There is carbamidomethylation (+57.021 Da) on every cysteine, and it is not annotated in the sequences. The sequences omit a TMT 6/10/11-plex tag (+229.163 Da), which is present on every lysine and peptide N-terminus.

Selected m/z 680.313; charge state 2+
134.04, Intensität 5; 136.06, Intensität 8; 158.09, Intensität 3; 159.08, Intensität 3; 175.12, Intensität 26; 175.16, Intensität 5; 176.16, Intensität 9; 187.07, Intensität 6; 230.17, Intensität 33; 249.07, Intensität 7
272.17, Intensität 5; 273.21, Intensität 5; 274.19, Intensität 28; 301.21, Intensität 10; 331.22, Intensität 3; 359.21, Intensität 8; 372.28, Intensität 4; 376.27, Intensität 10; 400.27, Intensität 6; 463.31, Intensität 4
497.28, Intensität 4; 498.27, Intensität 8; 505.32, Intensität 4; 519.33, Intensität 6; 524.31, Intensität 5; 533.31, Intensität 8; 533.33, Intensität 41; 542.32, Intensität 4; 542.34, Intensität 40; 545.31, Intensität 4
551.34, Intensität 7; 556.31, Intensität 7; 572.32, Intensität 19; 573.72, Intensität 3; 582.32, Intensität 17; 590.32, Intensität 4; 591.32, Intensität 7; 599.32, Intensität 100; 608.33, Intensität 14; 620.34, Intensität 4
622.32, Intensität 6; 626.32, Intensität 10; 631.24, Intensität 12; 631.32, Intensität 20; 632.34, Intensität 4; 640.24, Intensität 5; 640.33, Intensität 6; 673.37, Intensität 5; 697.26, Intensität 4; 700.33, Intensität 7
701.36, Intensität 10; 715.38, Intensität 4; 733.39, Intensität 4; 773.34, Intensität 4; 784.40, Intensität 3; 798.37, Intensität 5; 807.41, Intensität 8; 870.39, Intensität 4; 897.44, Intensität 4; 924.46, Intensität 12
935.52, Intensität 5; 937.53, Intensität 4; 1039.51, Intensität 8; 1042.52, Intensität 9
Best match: AVGDEM(ox)GT(ph)VR
Reliability: 0.99
Chemical formula: C49[13C]4H92N14[15N]O22PS
Monoisotopic mass: 1358.6104 Da
Matched intensity: 26%
Bonds covered: 6 of 9
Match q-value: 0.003
Species: Homo sapiens
Ions assigned: y1-17 at 158.09 | y1 at 175.12 | intact tag at 230.17 | a1 at 273.21 | y2 at 274.19 | b1 at 301.21 | a2 at 372.28 | b2 at 400.27 | b4 at 572.32 | p-98^2+ at 631.32 | a5 at 673.37 | b5 at 701.36 | b6-64 at 784.40

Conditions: Sample from Homo sapiens. Enzyme: trypsin. MS/MS on Q Exactive Plus, fragmentation by HCD.